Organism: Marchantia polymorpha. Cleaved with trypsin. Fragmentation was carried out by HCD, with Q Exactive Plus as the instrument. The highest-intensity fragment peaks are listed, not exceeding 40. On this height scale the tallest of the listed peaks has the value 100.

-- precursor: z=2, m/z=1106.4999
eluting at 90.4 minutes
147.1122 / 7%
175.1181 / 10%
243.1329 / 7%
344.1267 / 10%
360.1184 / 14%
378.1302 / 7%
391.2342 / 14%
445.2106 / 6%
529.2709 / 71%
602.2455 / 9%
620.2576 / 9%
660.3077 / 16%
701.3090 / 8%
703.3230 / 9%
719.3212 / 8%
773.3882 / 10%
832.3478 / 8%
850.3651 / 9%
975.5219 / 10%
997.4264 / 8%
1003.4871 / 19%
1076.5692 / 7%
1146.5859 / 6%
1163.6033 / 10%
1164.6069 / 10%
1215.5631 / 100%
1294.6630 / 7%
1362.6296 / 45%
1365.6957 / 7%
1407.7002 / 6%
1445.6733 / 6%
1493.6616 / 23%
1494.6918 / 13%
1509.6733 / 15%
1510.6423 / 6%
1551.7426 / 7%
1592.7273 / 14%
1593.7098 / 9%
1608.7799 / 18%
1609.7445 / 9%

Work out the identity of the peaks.
175.1181,y_1 +R
529.2709,y_5
660.3077,y_6 +M
773.3882,y_7 +L
1003.4871,y_9 +TE
1215.5631,y_11 +PD
1362.6296,y_12 +F
1493.6616,y_13 +M
1592.7273,y_14 +V
378.1302,b_3 +ETM(+15.99)
620.2576,b_5 +LE
719.3212,b_6 +V
850.3651,b_7 +M
997.4264,b_8 +F
360.1184,b_3-H2O
602.2455,b_5-H2O
701.3090,b_6-H2O
832.3478,b_7-H2O
243.1329,internal-LE

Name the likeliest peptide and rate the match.
ETM(+15.99)LEVMFPDTELMPGAER, 99%